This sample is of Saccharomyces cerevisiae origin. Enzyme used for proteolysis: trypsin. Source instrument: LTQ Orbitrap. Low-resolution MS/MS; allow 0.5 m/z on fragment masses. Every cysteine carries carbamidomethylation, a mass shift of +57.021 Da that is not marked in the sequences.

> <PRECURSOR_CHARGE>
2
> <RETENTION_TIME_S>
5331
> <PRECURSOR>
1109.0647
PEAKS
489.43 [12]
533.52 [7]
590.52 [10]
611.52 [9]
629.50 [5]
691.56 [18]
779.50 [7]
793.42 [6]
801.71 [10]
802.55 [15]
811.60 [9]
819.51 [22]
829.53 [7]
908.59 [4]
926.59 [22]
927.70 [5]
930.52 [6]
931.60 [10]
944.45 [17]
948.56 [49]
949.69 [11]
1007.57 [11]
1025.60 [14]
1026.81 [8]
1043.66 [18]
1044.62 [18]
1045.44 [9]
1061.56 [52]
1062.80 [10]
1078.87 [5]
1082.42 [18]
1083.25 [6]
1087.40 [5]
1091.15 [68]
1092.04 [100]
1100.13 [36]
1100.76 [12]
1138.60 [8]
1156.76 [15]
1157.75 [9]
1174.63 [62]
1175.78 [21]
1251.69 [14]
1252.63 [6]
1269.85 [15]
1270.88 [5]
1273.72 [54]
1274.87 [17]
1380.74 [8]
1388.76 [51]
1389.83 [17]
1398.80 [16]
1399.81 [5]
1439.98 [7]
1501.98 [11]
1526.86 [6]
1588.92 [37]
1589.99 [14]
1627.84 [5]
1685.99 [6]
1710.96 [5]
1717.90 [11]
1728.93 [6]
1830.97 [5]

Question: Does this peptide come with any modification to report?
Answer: No.

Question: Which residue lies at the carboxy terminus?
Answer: Lysine [K].

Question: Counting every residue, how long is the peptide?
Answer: Residue count: 20.

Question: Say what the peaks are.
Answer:
m/z 489.43: y5
m/z 590.52: y6
m/z 691.56: y7
m/z 819.51: y8
m/z 948.56: y9
m/z 1061.56: y10
m/z 1174.63: y11
m/z 1273.72: y12
m/z 1388.76: y13
m/z 1501.98: y14
m/z 1588.92: y15
m/z 1717.90: y16
m/z 1830.97: y17
m/z 629.50: b5
m/z 829.53: b7
m/z 944.45: b8
m/z 1043.66: b9
m/z 1156.76: b10
m/z 1269.85: b11
m/z 1398.80: b12
m/z 1526.86: b13
m/z 1627.84: b14
m/z 1728.93: b15
m/z 802.55: y8-NH3
m/z 930.52: y9-H2O
m/z 931.60: y9-NH3
m/z 611.52: b5-H2O
m/z 811.60: b7-H2O
m/z 926.59: b8-H2O
m/z 1025.60: b9-H2O
m/z 1138.60: b10-H2O
m/z 1251.69: b11-H2O
m/z 1380.74: b12-H2O
m/z 1710.96: b15-H2O
m/z 1100.13: precursor-H2O^2+
m/z 927.70: b8-H2O 13C
m/z 949.69: y9 13C
m/z 1157.75: b10 13C
m/z 1175.78: y11 13C
m/z 1252.63: b11-H2O 13C
m/z 1270.88: b11 13C
m/z 1274.87: y12 13C
m/z 1389.83: y13 13C
m/z 1399.81: b12 13C
m/z 1589.99: y15 13C

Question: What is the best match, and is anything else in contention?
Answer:
1. EKELESIDVLLEQTTGGNNK - very strong, 99%